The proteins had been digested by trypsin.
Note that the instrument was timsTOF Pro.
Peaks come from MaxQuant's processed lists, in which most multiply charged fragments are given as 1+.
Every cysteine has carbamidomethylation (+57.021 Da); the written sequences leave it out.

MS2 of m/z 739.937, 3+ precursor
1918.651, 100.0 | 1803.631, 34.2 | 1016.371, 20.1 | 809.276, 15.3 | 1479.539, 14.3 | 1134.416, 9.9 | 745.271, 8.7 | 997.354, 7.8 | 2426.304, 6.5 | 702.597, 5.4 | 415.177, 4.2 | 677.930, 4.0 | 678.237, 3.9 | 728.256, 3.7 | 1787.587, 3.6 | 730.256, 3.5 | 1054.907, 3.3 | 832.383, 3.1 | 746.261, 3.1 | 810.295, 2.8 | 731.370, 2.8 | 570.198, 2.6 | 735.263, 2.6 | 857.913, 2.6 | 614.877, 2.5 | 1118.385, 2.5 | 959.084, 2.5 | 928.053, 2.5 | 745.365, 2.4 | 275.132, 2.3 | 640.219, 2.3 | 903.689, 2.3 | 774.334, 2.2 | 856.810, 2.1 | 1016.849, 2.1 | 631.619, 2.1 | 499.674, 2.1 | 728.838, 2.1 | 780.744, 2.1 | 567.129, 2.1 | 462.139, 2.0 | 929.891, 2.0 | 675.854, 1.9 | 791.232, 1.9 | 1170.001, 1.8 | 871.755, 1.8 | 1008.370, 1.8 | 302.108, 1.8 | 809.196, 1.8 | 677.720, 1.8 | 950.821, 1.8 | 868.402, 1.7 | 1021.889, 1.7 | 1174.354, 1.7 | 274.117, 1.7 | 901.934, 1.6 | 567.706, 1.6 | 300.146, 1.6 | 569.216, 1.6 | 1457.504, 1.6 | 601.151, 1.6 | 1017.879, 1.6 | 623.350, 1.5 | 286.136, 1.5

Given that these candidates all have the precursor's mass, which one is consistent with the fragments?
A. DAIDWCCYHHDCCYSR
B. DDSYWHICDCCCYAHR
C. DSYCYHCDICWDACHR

It is A, DAIDWCCYHHDCCYSR. A count of matched b and y ions gives 10 for A, 0 for B and 1 for C.

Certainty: high
Marked peaks:
1918.651: y13
1803.631: y12
1016.371: y14^2
809.276: y11^2
1134.416: y8
745.271: y5
997.354: y7
415.177: b4
728.256: y5-17
640.219: y13^3
462.139: internal-DWC
950.821: y13-18^2
567.706: y8^2
1457.504: y10